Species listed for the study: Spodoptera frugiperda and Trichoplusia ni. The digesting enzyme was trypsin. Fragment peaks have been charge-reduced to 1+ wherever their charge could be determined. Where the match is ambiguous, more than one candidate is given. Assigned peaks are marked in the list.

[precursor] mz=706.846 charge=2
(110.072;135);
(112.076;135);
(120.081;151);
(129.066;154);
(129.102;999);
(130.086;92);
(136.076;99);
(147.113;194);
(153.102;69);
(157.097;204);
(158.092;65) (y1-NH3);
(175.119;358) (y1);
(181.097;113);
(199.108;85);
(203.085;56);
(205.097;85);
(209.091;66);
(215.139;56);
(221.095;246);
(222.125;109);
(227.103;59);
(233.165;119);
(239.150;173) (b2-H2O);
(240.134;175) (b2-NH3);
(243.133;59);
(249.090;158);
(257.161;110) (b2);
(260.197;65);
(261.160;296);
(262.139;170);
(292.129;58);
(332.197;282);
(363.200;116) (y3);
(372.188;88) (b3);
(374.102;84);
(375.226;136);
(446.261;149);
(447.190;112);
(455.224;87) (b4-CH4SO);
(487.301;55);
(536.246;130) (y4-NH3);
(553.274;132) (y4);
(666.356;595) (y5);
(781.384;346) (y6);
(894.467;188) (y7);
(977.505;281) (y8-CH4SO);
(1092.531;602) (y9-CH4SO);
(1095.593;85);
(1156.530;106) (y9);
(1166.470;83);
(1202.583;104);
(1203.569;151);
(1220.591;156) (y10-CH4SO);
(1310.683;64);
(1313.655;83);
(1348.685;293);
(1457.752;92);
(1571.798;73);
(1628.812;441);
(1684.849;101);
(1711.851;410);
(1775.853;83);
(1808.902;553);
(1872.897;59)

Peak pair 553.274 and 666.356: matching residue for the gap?
Difference 113.082, in line with leucine or isoleucine (L/I) (residue mass 113.084).

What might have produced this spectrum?
KQDM(ox)IDLW(kyn)STR
Reliability: highly likely, 90%
Not ruled out: none

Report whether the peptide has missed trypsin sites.
Yes, 1; the enzyme did not cut after K1.

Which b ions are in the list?
b2 and b3.